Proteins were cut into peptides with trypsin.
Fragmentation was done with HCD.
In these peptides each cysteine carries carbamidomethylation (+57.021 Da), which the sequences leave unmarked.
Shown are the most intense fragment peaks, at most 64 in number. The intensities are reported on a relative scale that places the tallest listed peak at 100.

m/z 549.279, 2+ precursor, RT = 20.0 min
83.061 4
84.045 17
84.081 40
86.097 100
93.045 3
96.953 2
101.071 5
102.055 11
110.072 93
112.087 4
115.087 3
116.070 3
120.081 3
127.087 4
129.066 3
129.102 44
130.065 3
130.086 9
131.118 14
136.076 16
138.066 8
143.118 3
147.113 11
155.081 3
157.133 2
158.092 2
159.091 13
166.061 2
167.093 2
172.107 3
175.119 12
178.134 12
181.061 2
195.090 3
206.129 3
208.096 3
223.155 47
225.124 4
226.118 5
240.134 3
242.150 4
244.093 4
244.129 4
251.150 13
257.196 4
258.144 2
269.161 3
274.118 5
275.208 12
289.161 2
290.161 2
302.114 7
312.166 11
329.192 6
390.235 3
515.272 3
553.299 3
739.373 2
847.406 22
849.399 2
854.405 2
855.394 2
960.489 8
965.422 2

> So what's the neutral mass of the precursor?
With 1.00728 as the proton mass, (m/z − 1.00728) × 2 = 1096.543 Da.

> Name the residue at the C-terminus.
R, that is, arginine.

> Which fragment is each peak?
y1 +R: 175.119
y3 +PG: 329.192
y4 +W: 515.272
y8: 847.406
y9 +I: 960.489
b2 +HI: 251.150
y1-NH3: 158.092
y3-NH3: 312.166
b3-H2O: 290.161
a2: 223.155
internal PG-CO: 127.087
internal PG: 155.081
internal IGS-H2O: 240.134
internal IGS: 258.144
internal SW: 274.118
imm(L/I): 86.097
imm(H): 110.072
imm(R-NH3): 112.087
imm(W): 159.091

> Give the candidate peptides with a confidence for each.
HIGSTSWPGR, 0.99
Probably co-isolated: IQDWYDKK/2 at m/z 548.28, with y1 147.113, b2 242.150, y2 275.208, y3 390.235, y4 553.299, y5 739.373, y6 854.405